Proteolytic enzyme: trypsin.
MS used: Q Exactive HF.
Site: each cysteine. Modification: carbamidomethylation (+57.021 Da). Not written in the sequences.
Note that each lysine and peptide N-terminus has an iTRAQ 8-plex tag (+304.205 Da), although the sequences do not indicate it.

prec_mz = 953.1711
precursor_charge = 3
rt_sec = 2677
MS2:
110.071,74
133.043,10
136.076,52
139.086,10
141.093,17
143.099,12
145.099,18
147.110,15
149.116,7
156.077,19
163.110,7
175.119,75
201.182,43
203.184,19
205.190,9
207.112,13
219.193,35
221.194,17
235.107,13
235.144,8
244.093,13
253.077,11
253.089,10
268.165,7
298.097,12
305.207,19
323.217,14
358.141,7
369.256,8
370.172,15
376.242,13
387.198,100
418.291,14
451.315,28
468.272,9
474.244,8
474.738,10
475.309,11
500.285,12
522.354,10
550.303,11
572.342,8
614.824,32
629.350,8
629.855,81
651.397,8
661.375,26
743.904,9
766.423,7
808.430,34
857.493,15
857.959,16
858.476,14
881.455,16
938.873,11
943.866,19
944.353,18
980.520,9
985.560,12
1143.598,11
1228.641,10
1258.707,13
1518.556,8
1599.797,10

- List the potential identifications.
  KFMQDPMEVYVDDEAK
Probability correct: 0.99

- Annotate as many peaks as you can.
  629.86 = b5(2+), 136.08 = imm Y, 808.43 = b8(2+), 451.32 = y1, 881.46 = y5, 857.96 = b9(2+), 1258.71 = b5, 1143.60 = y7, 522.35 = y2, 1599.80 = y11, 743.90 = b7(2+), 980.52 = y6, 572.34 = b4(2+), 369.26 = b1(2+), 651.40 = y3, 358.14 = internal PME, 766.42 = y4

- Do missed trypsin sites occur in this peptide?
  1, namely after K1.

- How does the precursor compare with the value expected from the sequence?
  m/z (calc) = 953.1675; error = +3.8 ppm.

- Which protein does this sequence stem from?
  RNA helicase (C7M84_007670, A0A423TBN8), residues 311 to 326.

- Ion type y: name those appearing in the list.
  y1, y2, y3, y4, y5, y6, y7 and y11.